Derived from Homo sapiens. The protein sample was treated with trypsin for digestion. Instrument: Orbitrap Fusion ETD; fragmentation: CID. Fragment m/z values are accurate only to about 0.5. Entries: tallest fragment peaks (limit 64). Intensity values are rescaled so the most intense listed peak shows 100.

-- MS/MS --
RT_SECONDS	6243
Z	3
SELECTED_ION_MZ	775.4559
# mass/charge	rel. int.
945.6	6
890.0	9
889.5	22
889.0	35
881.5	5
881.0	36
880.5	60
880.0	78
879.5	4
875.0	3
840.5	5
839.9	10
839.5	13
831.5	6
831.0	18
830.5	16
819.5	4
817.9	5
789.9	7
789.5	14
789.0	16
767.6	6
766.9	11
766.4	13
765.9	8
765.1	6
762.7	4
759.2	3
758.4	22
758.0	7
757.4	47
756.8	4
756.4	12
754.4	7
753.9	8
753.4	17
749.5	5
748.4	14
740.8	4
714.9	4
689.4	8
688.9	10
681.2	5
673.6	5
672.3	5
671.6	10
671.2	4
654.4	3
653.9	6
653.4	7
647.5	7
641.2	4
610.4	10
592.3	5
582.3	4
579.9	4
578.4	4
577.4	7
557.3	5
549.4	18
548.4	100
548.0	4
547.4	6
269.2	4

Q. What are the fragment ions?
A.
* 548.4 = y2
* 549.4 = y2+i
* 579.9 = b8²⁺
* 610.4 = y9-H2O²⁺
* 647.5 = y3
* 653.4 = b9²⁺
* 688.9 = b10²⁺
* 748.4 = y4
* 749.5 = y4+i
* 753.4 = b11²⁺
* 757.4 = y11²⁺
* 789.0 = b12²⁺
* 819.5 = y5
* 830.5 = b13-H2O²⁺
* 839.5 = b13²⁺
* 880.0 = b14-H2O²⁺
* 889.0 = b14²⁺

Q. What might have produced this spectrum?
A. {"HGAK(itraq8)LLYAFAEATVPK(itraq8)": "99%"}

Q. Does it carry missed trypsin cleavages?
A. The missed-cleavage count is 1, with no cut after K4.

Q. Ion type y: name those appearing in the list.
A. y2, y3, y4, y5 and y11.

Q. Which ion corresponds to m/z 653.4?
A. The ion b9²⁺ accounts for m/z 653.4: the first 9 residues (HGAKLLYAF), charge 2+.